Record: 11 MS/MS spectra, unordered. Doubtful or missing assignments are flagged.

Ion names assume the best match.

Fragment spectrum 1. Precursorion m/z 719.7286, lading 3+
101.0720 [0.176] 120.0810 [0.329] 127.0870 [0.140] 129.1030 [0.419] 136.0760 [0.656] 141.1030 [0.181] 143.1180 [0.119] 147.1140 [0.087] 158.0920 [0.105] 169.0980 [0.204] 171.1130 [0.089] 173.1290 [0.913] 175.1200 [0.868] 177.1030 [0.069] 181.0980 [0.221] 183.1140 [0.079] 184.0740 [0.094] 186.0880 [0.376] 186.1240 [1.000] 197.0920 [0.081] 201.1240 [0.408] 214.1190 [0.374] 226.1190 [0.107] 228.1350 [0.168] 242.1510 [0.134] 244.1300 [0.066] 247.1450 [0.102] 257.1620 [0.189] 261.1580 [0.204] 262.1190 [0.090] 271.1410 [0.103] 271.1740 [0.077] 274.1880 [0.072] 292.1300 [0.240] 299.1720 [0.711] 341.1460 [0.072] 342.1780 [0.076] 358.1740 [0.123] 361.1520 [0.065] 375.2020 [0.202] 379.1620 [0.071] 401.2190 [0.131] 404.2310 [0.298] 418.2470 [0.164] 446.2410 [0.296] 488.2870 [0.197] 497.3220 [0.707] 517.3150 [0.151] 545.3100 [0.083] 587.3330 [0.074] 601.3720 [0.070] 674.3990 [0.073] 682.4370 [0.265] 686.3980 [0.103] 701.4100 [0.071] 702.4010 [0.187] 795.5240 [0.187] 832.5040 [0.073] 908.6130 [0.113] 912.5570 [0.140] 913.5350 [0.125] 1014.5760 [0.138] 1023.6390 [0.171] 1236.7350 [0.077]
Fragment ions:
y1	147.1140
y2	261.1580
y3	375.2020
y4	488.2870
y5	601.3720
y8	912.5570
b2	214.1190
b3	271.1410
y1-H2O	129.1030
y2-NH3	244.1300
y3-NH3	358.1740
b2-NH3	197.0920
a2	186.1240
GIG internal	228.1350
GFG internal	262.1190
LNN internal	342.1780
immonium F	120.0810
What it could be:
1) NVGFGIGLENKDPTLILNNK with an M+1 precursor	85%

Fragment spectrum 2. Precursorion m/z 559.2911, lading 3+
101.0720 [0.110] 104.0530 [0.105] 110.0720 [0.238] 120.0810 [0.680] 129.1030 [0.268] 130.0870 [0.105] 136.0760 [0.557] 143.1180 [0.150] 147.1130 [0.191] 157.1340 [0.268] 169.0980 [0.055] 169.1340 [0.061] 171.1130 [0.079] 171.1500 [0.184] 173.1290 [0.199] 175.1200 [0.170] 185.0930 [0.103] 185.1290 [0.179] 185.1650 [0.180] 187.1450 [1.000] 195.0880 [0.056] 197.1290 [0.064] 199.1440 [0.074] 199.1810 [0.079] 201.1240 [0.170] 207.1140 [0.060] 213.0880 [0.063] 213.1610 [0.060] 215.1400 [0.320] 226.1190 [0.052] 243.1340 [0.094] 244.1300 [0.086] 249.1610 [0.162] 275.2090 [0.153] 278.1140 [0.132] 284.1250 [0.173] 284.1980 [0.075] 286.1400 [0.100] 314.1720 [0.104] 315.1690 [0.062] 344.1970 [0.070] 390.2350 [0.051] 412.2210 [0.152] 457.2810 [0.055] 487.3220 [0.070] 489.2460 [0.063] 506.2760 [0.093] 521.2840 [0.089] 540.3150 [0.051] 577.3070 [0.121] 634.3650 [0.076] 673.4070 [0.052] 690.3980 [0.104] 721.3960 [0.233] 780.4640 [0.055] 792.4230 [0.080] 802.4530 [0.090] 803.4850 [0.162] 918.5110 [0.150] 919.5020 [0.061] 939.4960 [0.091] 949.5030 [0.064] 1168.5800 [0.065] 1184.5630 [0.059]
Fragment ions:
y1	147.1130
y2	275.2090
y3	390.2350
y6	721.3960
y7	792.4230
y8	939.4960
y11	1184.5630
b2	215.1400
y1-H2O	129.1030
y1-NH3	130.0870
y5-H2O	540.3150
b2-H2O	197.1290
a2	187.1450
PA internal	169.0980
DK internal	244.1300
YGG internal	278.1140
PAD internal	284.1250
ADK internal	315.1690
PADK internal	412.2210
immonium M	104.0530
immonium F	120.0810
immonium Y	136.0760
What it could be:
1) TLLYGGMFAYPADKK with an M+1 precursor	99%

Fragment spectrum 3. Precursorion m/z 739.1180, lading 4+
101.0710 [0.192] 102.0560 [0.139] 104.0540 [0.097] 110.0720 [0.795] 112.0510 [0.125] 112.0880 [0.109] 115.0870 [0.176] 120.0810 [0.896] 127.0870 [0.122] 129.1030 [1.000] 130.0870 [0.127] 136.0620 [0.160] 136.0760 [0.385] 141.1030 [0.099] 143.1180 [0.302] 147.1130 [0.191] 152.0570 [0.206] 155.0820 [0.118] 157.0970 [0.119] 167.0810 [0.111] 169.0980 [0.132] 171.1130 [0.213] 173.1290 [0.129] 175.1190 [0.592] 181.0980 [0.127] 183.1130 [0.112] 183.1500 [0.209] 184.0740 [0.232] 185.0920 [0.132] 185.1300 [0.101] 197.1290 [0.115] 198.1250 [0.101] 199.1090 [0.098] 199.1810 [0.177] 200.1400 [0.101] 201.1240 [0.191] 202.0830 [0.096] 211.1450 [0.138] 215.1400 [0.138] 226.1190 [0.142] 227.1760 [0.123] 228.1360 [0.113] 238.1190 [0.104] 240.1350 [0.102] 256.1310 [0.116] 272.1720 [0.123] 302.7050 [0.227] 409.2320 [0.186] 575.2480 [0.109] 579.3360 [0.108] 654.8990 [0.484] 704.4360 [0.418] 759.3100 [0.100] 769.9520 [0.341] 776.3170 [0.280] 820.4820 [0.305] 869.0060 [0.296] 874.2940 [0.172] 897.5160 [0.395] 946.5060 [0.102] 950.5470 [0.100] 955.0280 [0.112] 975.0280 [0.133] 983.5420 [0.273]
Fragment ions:
y1	175.1190
y11^2	654.8990
y12^2	704.4360
y13^2	769.9520
y14^2	820.4820
y15^2	869.0060
y16^2	897.5160
y17^2	955.0280
y18^2	983.5420
b7	874.2940
y17-NH3^2	946.5060
y18-NH3^2	975.0280
b2-H3PO4	198.1250
b5-H3PO4	575.2480
b7-H3PO4	776.3170
GPT-H2O internal	238.1190
GPT internal	256.1310
immonium Q	101.0710
immonium M	104.0540
immonium R-NH3	112.0880
immonium F	120.0810
What it could be:
1) KS[Phospho]FDDSNLGDGPTMVTQLKPNRKPAR with an M+1 precursor	60%
2) KSFDDS[Phospho]NLGDGPTMVTQLKPNRKPAR with an M+1 precursor	30%
The fragments leave the site open.

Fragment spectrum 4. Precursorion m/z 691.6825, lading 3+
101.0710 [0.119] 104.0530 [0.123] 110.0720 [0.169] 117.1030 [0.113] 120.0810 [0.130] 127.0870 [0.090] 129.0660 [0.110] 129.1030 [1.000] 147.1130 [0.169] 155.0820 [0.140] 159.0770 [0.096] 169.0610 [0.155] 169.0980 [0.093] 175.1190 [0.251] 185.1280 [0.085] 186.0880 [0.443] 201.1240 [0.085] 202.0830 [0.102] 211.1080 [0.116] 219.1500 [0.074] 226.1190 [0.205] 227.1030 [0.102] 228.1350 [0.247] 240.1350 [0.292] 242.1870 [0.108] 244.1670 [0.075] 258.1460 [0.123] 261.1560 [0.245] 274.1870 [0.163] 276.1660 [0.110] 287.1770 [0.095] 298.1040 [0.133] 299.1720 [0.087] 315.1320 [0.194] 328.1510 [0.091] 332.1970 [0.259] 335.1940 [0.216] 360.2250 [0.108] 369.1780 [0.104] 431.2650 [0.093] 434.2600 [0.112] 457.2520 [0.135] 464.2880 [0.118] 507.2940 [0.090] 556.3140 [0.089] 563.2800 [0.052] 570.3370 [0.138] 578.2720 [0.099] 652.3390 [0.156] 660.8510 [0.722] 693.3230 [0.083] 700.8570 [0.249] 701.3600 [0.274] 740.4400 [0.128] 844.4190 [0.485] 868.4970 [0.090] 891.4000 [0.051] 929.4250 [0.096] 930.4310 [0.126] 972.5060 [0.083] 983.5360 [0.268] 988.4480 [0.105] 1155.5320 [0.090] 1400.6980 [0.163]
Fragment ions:
y1	175.1190
y7	844.4190
y8	972.5060
y11^2	652.3390
y12	1400.6980
y12^2	700.8570
b2	186.0880
b3	315.1320
b2-NH3	169.0610
b3-NH3	298.1040
VSA-H2O internal	240.1350
VSA internal	258.1460
PET internal	328.1510
immonium Q	101.0710
y12^2 isotope	701.3600
What it could be:
1) GQEVSAVPETTKPENLSER with an M+2 precursor	90%

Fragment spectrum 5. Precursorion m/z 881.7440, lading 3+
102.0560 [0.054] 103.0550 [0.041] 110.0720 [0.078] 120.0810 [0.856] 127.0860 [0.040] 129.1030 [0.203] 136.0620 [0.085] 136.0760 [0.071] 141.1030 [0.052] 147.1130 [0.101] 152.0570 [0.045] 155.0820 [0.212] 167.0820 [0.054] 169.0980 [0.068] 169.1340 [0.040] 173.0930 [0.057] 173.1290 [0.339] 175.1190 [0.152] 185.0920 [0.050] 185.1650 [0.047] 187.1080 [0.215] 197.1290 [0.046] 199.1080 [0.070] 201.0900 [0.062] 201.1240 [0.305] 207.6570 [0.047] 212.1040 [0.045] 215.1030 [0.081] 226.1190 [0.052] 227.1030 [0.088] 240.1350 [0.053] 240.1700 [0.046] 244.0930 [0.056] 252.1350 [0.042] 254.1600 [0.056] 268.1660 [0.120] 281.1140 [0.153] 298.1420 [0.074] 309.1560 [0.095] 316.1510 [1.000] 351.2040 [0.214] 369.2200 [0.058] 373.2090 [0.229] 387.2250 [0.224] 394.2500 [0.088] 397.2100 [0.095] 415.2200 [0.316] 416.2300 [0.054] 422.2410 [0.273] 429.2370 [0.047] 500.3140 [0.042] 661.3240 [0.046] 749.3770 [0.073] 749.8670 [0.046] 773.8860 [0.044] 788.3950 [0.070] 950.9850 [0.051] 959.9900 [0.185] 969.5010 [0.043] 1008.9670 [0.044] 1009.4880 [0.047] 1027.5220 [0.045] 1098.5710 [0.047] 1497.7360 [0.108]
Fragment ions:
y1	147.1130
y3	373.2090
y3^2	187.1080
y7	788.3950
b2	201.1240
b3	316.1510
b4	415.2200
y1-H2O	129.1030
y10-H3PO4	1027.5220
y15-H3PO4	1497.7360
y15-H3PO4^2	749.3770
y20-H3PO4^2	1008.9670
b3-H2O	298.1420
b4-H2O	397.2100
a2	173.1290
a4	387.2250
IPG internal	268.1660
immonium E	102.0560
What it could be:
1) SLDVIPGLT[Phospho]APNSTAGS[Phospho]ISGRDPEK with an M+1 precursor	65%
2) SLDVIPGLTAPNS[Phospho]TAGS[Phospho]ISGRDPEK with an M+1 precursor	5%
3) SLDVIPGLTAPNST[Phospho]AGS[Phospho]ISGRDPEK with an M+1 precursor	5%
4) SLDVIPGLT[Phospho]APNS[Phospho]TAGSISGRDPEK with an M+1 precursor	5%
The fragments leave the site open.

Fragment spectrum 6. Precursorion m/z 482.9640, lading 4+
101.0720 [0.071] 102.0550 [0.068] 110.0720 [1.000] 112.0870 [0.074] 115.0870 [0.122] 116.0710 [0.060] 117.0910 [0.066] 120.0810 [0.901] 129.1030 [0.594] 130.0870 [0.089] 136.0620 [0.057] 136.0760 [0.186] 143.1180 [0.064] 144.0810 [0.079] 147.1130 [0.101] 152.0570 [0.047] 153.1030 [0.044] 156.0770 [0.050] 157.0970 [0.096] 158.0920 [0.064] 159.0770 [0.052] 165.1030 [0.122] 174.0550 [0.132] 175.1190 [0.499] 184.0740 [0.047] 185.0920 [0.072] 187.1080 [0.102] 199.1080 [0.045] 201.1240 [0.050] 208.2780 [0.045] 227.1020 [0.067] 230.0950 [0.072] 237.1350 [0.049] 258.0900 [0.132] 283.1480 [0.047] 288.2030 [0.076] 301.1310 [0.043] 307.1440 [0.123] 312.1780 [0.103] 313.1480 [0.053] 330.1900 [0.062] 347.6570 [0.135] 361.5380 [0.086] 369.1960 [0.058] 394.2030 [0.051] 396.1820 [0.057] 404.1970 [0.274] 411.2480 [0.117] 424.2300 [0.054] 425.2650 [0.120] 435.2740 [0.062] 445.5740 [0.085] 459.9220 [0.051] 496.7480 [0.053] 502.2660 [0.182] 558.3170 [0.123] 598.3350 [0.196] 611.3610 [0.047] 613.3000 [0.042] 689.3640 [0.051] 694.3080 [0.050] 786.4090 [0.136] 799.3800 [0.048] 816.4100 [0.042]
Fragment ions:
y1	175.1190
y2	312.1780
y3	411.2480
y4	558.3170
y5	689.3640
y6	786.4090
b2	185.0920
y1-NH3	158.0920
a2	157.0970
VH internal	237.1350
HY internal	301.1310
immonium H	110.0720
immonium R-NH3	112.0870
immonium F	120.0810
immonium Y	136.0760
What it could be:
1) SPS[Phospho]DTFHYKPMFVHR	30%
2) SPSDTFHY[Phospho]KPMFVHR	20%
3) SPSDT[Phospho]FHYKPMFVHR	20%
4) S[Phospho]PSDTFHYKPMFVHR	20%
The fragments leave the site open.

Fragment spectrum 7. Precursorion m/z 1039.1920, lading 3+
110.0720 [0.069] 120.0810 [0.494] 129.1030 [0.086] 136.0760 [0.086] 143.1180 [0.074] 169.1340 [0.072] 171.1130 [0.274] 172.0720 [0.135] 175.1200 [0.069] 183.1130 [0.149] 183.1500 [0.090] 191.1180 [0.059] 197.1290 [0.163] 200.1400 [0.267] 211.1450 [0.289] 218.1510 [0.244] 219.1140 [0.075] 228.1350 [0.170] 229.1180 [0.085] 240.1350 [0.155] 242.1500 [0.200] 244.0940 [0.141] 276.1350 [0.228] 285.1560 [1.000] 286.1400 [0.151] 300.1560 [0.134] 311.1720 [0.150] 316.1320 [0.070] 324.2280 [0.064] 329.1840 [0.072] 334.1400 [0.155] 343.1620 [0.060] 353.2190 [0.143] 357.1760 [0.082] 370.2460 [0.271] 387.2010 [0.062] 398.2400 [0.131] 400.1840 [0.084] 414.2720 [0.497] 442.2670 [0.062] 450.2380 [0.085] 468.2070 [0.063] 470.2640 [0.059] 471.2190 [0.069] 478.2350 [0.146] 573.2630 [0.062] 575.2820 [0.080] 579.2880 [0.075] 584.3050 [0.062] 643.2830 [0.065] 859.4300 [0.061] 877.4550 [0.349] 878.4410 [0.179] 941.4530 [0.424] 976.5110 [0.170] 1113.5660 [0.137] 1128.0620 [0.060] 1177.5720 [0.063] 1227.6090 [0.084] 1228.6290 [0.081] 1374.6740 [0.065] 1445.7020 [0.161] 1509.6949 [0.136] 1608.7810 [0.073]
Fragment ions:
y1	175.1200
y5	643.2830
y8	941.4530
y10	1177.5720
y20^2	1128.0620
b2	171.1130
b3	285.1560
b4	398.2400
b6	584.3050
b8	859.4300
y5-CH4SO	579.2880
y8-CH4SO	877.4550
a2	143.1180
a4	370.2460
ADG internal	244.0940
DGI internal	286.1400
IDA internal	300.1560
DAF internal	334.1400
NID internal	343.1620
LADG internal	357.1760
GNID internal	400.1840
immonium H	110.0720
immonium F	120.0810
immonium Y	136.0760
What it could be:
1) LGNIDAFQLADGILYAFNHVGQLTGM[Oxidation]YR with an M+2 precursor	90%

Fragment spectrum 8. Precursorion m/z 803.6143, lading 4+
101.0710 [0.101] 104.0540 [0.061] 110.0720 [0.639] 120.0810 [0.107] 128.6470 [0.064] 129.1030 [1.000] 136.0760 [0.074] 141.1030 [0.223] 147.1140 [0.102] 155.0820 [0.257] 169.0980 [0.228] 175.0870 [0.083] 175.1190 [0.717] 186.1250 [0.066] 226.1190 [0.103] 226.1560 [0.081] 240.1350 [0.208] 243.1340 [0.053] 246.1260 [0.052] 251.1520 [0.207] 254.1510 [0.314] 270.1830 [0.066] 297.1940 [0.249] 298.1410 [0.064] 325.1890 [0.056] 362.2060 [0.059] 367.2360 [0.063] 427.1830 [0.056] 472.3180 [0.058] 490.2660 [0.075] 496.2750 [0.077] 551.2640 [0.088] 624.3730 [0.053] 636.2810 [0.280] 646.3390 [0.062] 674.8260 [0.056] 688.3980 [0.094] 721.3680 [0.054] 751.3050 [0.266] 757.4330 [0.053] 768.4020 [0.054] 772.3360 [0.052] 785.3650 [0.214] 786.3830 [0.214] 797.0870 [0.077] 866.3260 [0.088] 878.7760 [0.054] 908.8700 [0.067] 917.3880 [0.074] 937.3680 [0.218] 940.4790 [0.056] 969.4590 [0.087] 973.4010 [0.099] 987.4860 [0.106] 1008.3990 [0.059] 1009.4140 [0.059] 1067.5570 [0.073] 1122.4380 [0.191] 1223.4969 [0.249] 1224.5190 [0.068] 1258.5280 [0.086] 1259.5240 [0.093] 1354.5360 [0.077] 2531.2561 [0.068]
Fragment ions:
y1	175.1190
y5	636.2810
y6	751.3050
y7	866.3260
y8	937.3680
y9	1008.3990
y10	1122.4380
y11	1223.4969
y12	1354.5360
y17^2	917.3880
y23^2	1258.5280
b2	169.0980
b3	226.1190
b4	325.1890
y17-NH3^2	908.8700
a2	141.1030
a4	297.1940
PG internal	155.0820
KP internal	226.1560
LE internal	243.1340
LH internal	251.1520
PGV internal	254.1510
GVL internal	270.1830
PAE internal	298.1410
PGVL internal	367.2360
PAEE internal	427.1830
PGVLE internal	496.2750
PGVLEK internal	624.3730
immonium Q	101.0710
immonium M	104.0540
immonium H	110.0720
What it could be:
1) APGVLEKPAEEQQGGDLHMTNAADDSC[Carbamidomethyl]VDR with an M+1 precursor	85%

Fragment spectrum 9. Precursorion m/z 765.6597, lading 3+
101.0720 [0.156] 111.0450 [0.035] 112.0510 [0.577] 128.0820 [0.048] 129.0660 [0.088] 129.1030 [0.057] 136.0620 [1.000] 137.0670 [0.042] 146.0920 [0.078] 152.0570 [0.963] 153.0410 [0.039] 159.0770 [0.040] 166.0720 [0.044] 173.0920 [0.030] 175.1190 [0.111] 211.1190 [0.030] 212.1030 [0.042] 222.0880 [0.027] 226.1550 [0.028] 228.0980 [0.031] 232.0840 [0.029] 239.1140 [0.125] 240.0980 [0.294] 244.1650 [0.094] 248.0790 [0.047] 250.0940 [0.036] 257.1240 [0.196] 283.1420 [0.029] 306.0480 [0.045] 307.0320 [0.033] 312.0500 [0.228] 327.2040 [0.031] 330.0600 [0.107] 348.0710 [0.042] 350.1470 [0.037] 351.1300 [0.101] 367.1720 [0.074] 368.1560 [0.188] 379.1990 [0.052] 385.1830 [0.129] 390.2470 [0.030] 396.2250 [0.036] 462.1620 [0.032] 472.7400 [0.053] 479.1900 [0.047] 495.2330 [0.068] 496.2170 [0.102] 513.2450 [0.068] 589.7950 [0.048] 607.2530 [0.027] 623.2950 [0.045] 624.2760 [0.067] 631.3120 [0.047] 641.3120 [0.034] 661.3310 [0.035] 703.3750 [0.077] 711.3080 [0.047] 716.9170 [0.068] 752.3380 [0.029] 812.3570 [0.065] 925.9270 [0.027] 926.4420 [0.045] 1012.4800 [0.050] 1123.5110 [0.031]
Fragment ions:
y1	175.1190
b2	257.1240
b3	385.1830
b4	513.2450
b2-H2O	239.1140
b2-NH3	240.0980
b3-H2O	367.1720
b3-NH3	368.1560
b4-H2O	495.2330
b4-NH3	496.2170
b5-H2O	623.2950
b5-NH3	624.2760
a1	101.0720
LAAA internal	327.2040
What it could be:
1) QQQQQDLAAAGAT[Phospho]AAMMS[Phospho]RR with an M+2 precursor	90%

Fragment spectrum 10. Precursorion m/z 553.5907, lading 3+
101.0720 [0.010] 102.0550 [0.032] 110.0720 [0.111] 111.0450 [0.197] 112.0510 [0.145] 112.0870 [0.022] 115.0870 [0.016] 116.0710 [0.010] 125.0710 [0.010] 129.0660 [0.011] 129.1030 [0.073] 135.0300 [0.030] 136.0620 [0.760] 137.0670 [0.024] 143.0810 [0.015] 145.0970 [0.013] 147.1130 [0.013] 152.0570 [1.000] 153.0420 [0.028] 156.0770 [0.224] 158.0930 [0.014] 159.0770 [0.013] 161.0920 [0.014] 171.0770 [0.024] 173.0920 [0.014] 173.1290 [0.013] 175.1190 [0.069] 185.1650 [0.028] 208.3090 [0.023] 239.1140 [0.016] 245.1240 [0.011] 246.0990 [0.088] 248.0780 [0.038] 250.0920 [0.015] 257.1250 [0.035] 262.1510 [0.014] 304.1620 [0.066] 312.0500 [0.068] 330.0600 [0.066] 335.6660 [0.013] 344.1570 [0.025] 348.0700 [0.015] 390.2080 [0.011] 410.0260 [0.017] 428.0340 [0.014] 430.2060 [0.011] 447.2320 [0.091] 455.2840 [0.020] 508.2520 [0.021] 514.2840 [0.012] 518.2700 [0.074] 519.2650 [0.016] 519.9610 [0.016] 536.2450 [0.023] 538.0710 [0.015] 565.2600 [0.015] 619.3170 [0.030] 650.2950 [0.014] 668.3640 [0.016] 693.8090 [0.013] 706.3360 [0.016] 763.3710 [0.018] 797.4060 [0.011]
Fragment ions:
y1	175.1190
y2	262.1510
y3	390.2080
y4	447.2320
y5	518.2700
y6	619.3170
y8	763.3710
y1-NH3	158.0930
y2-NH3	245.1240
y4-NH3	430.2060
a2	185.1650
immonium Q	101.0720
immonium E	102.0550
immonium R-NH3	112.0870
What it could be:
1) LVRTS[Phospho]EEGSTAGQSR with an M+1 precursor	60%
2) LVRT[Phospho]SEEGSTAGQSR with an M+1 precursor	30%
The fragments leave the site open.

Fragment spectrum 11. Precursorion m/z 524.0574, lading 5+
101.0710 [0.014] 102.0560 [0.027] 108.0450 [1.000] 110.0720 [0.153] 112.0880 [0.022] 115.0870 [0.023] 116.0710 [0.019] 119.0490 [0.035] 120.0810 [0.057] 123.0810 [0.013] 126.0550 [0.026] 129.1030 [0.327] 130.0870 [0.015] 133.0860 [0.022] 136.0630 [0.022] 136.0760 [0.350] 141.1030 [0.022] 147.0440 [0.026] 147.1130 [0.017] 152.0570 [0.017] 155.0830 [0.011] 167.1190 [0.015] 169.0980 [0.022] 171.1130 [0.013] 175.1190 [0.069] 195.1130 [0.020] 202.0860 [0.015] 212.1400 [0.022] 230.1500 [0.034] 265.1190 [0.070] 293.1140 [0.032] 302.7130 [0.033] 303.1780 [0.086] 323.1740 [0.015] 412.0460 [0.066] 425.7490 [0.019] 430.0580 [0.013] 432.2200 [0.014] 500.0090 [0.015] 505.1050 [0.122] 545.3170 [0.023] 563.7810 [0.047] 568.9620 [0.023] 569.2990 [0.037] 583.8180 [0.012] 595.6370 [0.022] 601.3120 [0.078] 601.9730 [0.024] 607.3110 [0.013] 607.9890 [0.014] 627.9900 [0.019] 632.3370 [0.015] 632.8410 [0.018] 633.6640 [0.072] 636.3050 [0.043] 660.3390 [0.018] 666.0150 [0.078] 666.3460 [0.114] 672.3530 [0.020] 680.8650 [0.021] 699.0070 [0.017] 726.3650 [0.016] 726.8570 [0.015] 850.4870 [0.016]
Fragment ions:
y1	175.1190
y2	303.1780
y3	432.2200
y5	636.3050
b2	293.1140
y9-H3PO4^2	563.7810
y12-H3PO4^2	726.3650
a2	265.1190
PPPPR internal	545.3170
immonium Q	101.0710
immonium E	102.0560
immonium H	110.0720
immonium R-NH3	112.0880
immonium F	120.0810
immonium Y	136.0760
What it could be:
1) YETKPPPPRPVEHRNT[Phospho]GFEQR with an M+1 precursor	60%

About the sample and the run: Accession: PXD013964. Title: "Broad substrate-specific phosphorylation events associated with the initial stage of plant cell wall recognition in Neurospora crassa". Source species: Neurospora crassa. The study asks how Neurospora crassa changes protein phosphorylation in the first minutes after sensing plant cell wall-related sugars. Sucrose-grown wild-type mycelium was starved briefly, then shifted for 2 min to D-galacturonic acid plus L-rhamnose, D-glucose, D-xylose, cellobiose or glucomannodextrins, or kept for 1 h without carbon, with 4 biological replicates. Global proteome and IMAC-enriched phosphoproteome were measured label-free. The peptides result from digestion with trypsin. Data were collected on Q Exactive.